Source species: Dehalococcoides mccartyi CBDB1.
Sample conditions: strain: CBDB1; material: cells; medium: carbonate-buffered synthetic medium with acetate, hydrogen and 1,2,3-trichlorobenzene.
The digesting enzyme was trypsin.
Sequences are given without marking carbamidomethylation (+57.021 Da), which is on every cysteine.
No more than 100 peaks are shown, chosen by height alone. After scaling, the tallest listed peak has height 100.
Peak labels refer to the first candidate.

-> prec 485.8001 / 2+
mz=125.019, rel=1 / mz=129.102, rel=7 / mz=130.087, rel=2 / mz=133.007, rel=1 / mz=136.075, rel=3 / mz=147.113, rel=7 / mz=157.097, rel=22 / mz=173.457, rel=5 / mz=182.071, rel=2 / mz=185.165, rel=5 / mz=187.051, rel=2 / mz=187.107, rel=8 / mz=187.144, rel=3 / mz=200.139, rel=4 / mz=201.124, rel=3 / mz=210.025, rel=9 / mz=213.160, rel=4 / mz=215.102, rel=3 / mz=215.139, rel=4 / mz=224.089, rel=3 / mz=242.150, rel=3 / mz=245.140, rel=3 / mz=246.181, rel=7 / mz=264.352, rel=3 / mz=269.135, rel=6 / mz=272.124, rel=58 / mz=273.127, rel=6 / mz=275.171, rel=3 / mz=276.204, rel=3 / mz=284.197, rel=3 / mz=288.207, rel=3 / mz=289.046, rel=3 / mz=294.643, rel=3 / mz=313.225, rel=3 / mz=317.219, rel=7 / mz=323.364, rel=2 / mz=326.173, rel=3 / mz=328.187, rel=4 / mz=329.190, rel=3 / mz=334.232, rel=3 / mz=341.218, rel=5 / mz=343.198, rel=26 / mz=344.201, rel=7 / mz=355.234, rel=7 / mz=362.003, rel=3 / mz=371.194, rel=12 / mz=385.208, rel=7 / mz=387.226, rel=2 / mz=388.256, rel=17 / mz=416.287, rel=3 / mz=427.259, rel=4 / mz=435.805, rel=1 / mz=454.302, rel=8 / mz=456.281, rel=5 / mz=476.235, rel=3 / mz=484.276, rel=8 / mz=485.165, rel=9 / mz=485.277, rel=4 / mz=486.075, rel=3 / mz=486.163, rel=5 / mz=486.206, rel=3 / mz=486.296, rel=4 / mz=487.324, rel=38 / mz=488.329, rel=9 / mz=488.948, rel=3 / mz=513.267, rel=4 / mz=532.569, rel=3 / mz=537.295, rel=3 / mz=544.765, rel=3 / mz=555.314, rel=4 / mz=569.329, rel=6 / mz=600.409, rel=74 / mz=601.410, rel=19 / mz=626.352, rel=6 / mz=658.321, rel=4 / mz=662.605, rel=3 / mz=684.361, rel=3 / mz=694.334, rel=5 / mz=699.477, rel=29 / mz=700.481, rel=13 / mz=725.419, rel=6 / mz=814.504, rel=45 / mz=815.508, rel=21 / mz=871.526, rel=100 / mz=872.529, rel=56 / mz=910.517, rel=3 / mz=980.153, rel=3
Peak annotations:
| m/z | ion |
|---|---|
| 147.11 | y1 +K |
| 246.18 | y2 +V |
| 317.22 | y3 +A |
| 388.26 | y4 +A |
| 600.41 | y6 +IV |
| 699.48 | y7 +V |
| 814.50 | y8 +D |
| 871.53 | y9 +G |
| 157.10 | b2 +VG |
| 272.12 | b3 +D |
| 371.19 | b4 +V |
| 725.42 | b8 |
| 130.09 | y1-NH3 |
| 427.26 | y9-H2O^2+ |
| 129.10 | a2 |
| 343.20 | a4 |
| 185.17 | int. VI-CO |
| 187.11 | int. DV-CO |
| 213.16 | int. VI |
| 215.10 | int. DV |
| 242.15 | int. VAA |
| 284.20 | int. IVA |
| 328.19 | int. DVI |
| 341.22 | int. VAAV |
| 355.23 | int. IVAA |
| 385.21 | int. GDVI |
| 273.13 | b3 iso1 |
| 344.20 | a4 iso1 |
| 601.41 | y6 iso1 |
| 700.48 | y7 iso1 |
| 815.51 | y8 iso1 |
| 872.53 | y9 iso1 |
Proposed peptides: {"VGDVIVAAVK": "99%"}
Chemical formula: C44H79N11O13
Calculated mass: 969.5859 Da
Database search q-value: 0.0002
Source protein: Large ribosomal subunit protein uL14 (rplN, Q3ZZL4)